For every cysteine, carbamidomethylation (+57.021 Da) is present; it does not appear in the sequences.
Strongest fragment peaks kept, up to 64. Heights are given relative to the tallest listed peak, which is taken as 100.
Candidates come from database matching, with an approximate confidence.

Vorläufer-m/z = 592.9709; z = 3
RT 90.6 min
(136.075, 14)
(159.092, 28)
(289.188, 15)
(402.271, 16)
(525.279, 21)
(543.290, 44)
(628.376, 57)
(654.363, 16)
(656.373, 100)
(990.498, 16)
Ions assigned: 159.09 W immonium | 289.19 y3 | 402.27 y4 | 525.28 b5-H2O | 543.29 b5 | 628.38 a6 | 656.37 b6 | 990.50 y9
Proposed peptide: RGELSIMADDWTIAAK 90%
Modified residues: none
Calculated monoisotopic mass: 1775.8876 Da
Precursor mass error: +1.8 ppm
Explained intensity: 91%
Backbone bonds with an ion: 5 of 15
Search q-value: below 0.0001
Precursor neutral mass: 1775.891 Da

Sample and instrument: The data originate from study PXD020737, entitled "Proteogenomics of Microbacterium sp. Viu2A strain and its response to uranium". Sample from Microbacterium sp. Recorded for this sample: strain: Viu2A. Protein digestion was performed with trypsin. The spectra were recorded on Q Exactive HF.